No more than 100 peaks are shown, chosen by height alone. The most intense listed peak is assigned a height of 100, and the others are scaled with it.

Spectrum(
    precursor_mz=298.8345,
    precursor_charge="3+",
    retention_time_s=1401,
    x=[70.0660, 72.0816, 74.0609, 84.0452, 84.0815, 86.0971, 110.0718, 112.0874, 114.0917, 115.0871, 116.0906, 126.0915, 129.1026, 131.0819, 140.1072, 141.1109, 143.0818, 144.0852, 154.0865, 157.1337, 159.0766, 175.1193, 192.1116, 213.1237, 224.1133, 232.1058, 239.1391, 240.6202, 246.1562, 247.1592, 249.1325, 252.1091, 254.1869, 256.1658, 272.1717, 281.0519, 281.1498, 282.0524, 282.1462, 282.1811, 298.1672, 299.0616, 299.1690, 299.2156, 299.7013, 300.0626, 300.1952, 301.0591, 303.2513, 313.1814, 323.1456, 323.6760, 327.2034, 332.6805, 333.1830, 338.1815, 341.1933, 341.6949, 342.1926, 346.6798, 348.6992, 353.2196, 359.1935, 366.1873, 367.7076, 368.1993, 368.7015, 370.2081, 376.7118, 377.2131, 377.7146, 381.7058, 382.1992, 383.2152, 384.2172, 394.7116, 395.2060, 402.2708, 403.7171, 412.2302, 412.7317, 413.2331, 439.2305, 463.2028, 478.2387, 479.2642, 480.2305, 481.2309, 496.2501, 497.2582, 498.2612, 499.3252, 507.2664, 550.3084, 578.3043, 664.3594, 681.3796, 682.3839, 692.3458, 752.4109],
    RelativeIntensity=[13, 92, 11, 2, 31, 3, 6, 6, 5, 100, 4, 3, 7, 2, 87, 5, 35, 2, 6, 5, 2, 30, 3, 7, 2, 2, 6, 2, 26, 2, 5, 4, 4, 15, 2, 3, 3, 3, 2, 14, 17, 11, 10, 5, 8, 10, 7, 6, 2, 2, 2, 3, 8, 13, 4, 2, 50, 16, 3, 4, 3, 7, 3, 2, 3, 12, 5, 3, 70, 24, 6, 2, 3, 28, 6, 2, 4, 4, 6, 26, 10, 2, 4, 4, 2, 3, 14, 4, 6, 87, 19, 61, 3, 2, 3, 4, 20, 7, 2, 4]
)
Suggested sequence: AAAK[+56.0262]NHAR
Posterior probability: 90%
Mass error: -1.6 ppm; Backbone bonds with an ion: 7 of 7; From protein: Bifunctional purine biosynthesis protein ATIC (ATIC, P31939)
Interpreted peaks: 175.12: y1 | 246.16: y2 | 383.22: y3 | 192.11: y3(2+) | 497.26: y4 | 249.13: y4(2+) | 681.38: y5 | 341.19: y5(2+) | 752.41: y6 | 376.71: y6(2+) | 412.23: y7(2+) | 143.08: b2 | 366.19: y3-NH3 | 480.23: y4-NH3 | 240.62: y4-NH3(2+) | 664.36: y5-NH3 | 332.68: y5-NH3(2+) | 368.20: y6-NH3(2+) | 403.72: y7-NH3(2+) | 115.09: a2 | 224.11: int. NH-CO | 252.11: int. NH | 256.17: int. AK[+56.0262] | 299.17: int. K[+56.0262]N | 323.15: int. NHA | 327.20: int. AAK[+56.0262] | 370.21: int. AK[+56.0262]N | 507.27: int. AK[+56.0262]NH | 110.07: immonium H | 112.09: immonium R-NH3 | 116.09: a2 isotope | 144.09: b2 isotope | 247.16: y2 isotope | 333.18: y5-NH3(2+) isotope | 341.69: y5(2+) isotope | 368.70: y6-NH3(2+) isotope | 377.21: y6(2+) isotope | 377.71: y6(2+) 2nd isotope | 384.22: y3 isotope | 412.73: y7(2+) isotope | 413.23: y7(2+) 2nd isotope | 481.23: y4-NH3 isotope | 498.26: y4 isotope | 682.38: y5 isotope

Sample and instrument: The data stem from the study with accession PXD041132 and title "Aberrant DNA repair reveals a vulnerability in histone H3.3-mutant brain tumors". Species sampled: Homo sapiens. Sample conditions: strain: U2OS; material: cells (histone gel bands from total extract). Protein cleavage by trypsin. Acquisition: HCD on Q Exactive HF.